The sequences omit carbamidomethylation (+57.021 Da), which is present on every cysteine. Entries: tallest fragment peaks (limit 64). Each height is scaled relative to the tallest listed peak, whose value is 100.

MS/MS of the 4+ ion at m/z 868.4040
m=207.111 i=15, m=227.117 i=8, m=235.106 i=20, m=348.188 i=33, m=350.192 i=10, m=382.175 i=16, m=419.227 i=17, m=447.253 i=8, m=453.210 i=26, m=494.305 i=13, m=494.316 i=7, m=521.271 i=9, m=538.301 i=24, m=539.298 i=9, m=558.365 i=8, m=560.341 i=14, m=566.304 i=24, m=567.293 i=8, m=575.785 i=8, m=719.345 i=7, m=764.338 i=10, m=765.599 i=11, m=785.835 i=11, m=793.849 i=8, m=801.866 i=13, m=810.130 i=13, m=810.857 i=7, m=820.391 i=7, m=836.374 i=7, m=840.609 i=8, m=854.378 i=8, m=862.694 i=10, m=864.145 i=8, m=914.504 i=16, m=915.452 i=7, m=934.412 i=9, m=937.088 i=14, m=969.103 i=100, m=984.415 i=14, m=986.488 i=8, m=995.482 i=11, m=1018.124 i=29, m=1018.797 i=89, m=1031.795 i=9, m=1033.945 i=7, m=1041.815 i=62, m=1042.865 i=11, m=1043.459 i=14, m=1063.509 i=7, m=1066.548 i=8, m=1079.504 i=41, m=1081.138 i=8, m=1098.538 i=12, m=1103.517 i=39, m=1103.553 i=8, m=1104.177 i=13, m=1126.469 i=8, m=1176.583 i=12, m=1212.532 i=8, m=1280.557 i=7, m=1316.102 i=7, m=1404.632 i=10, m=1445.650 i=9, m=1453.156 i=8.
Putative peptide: YAIAFPLICAHFVHCTHEMCPEEYPHLK
Probability correct: 90%
Precursor error: +0.0 ppm; Cleavages seen: 9 of 27; From protein: Nck-associated protein 1-like (NCKAP1L, P55160); Location: 564-591; Protein's organism: Homo sapiens
Identified fragments: a2 at 207.111; b2 at 235.106; b3 at 348.188; b4 at 419.227; y4 at 494.305; a5 at 538.301; b5 at 566.304; precursor-17^4+ at 864.145; y7 at 915.452; y23^3+ at 969.103; y15^2+ at 984.415; y8-17 at 995.482; y24^3+ at 1018.124; y16^2+ at 1033.945; y25^3+ at 1041.815; y26^3+ at 1079.504; y22^2+ at 1404.632; y23^2+ at 1453.156

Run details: Sample from Homo sapiens. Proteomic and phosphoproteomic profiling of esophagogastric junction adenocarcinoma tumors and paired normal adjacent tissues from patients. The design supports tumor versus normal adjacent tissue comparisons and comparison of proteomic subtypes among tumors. Experimental condition: material: esophagogastric junction tissue. Proteins were subjected to digestion with trypsin. Instrument | autoflex.